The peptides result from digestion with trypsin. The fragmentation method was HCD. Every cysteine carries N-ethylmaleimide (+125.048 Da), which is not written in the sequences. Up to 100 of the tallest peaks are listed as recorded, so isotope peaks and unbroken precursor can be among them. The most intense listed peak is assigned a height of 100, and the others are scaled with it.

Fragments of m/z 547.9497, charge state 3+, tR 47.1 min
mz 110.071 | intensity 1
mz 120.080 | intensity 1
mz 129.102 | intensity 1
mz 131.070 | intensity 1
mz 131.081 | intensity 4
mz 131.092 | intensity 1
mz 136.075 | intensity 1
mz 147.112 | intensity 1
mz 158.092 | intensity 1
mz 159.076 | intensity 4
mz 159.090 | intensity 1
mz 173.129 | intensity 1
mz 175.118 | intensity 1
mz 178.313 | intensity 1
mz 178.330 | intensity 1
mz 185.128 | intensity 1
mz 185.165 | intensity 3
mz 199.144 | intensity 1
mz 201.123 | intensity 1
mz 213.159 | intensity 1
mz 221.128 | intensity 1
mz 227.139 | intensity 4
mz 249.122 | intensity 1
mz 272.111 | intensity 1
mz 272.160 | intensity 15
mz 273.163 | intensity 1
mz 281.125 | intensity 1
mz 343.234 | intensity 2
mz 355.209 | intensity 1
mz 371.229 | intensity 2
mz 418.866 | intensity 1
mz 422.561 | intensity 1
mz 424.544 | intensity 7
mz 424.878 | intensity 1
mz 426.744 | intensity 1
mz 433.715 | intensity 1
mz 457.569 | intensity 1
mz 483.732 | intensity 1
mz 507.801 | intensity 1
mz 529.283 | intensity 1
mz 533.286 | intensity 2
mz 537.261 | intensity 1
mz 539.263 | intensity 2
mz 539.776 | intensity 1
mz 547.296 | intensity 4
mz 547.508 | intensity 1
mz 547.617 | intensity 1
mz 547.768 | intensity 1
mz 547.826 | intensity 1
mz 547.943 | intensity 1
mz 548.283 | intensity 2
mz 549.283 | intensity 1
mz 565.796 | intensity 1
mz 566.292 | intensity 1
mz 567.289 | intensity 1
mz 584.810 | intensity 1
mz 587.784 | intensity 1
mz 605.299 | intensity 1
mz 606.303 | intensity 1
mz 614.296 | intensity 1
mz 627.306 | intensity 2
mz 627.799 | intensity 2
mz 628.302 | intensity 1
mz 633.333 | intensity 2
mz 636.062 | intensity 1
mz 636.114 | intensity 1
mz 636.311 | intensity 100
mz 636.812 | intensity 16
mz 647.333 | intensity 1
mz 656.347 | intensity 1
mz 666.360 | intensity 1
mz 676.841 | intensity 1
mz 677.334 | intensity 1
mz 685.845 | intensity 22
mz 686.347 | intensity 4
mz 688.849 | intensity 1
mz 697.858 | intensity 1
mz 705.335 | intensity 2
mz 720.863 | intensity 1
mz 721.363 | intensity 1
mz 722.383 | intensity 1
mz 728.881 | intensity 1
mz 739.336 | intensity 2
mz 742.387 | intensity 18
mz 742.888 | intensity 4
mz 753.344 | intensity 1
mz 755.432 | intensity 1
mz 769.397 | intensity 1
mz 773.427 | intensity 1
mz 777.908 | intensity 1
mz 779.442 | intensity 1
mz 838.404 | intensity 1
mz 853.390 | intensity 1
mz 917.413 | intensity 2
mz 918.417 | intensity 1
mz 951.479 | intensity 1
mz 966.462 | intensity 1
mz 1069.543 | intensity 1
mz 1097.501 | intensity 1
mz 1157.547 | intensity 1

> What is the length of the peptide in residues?
Residue count: 15.

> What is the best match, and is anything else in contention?
SALVPTRPDGDNLMR
Conf.: 99%
Competing matches: none

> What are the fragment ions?
a2 131.081
y1-NH3 158.092
b2 159.076
y1 175.118
internal AL 185.128
internal LV-CO 185.165
internal LV 213.159
b3 272.160
b3 13C 273.163
a4 343.234
internal PTR 355.209
b4 371.229
y12+++ 457.569
y4 533.286
y9++ 537.261
internal PTRPD 567.289
y10++ 587.784
y11-H2O++ 627.306
y11-NH3++ 627.799
y11-NH3++ 13C 628.302
y11++ 636.311
y11++ 13C 636.812
y12-H2O++ 676.841
y12-NH3++ 677.334
y12++ 685.845
y12++ 13C 686.347
y6 705.335
y13++ 742.387
y13++ 13C 742.888
y14-NH3++ 769.397
y14++ 777.908
y8 917.413
y8 13C 918.417
y10-NH3 1157.547